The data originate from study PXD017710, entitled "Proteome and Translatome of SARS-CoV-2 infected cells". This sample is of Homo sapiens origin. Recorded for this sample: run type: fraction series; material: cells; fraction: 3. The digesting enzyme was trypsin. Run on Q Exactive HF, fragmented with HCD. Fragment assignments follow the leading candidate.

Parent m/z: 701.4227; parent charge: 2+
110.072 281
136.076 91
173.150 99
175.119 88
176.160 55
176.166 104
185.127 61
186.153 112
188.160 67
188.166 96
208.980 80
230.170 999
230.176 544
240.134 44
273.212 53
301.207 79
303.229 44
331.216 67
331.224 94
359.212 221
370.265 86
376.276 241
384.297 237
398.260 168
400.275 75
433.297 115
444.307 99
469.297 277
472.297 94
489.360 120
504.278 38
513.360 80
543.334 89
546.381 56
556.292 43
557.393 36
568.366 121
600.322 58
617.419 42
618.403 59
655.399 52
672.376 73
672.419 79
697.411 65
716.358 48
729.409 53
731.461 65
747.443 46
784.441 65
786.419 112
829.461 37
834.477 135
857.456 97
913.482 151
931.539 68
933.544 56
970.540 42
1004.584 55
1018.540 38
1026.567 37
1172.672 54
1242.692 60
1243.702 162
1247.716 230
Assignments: 230.170 -> whole tag; 370.265 -> a(2); 376.276 -> y(1); 398.260 -> b(2); 469.297 -> b(3); 489.360 -> y(2); 568.366 -> b(4); 618.403 -> y(3); 655.399 -> b(5); 747.443 -> y(4); 784.441 -> b(6); 834.477 -> y(5); 913.482 -> b(7); 933.544 -> y(6); 1004.584 -> y(7); 1026.567 -> b(8)
Peptide: [+229.1629]-PAAVSEELK[+229.1629] (0.99)
Modifications: a TMT 6/10/11-plex tag on the N-terminus and a TMT 6/10/11-plex tag on K9; Precursor mass error: +2.0 ppm; Share of listed intensity explained: 37%; Backbone bonds with an ion: 7 of 8; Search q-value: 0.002; Source protein: TELO2-interacting protein 1 homolog (TTI1, O43156); Location: 112-120; Observed mass: 1400.831 Da; Stretches of unproven order: P1-A2